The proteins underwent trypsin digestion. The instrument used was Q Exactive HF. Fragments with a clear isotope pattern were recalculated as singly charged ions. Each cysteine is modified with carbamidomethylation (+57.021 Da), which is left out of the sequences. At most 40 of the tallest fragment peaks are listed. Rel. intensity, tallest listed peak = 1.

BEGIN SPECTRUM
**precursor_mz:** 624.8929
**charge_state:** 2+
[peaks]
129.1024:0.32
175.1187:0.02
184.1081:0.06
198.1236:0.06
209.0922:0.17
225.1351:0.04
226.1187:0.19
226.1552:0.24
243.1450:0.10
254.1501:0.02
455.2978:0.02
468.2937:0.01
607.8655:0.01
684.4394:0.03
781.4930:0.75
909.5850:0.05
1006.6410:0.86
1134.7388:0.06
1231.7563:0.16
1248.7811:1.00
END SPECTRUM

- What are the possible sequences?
  NKPKPPVIVTR 0.99

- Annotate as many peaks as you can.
  m/z 1248.7811: precursor
m/z 1006.6410: y9
m/z 781.4930: y7
m/z 226.1552: internal-KP
m/z 226.1187: b2-NH3
m/z 243.1450: b2
m/z 1134.7388: y10
m/z 909.5850: y8
m/z 225.1351: b2-H2O
m/z 684.4394: y6
m/z 175.1187: y1
m/z 455.2978: y8^2
m/z 468.2937: b4

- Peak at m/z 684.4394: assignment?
  That's y6 at m/z 684.4394, in other words the last 6 residues (PVIVTR), charge 1+.

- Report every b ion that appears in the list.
  b2 and b4.

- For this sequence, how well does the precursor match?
  The calculated m/z is 624.8930, so the error is -0.1 ppm.

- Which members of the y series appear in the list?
  y1, y6, y7, y8, y9 and y10.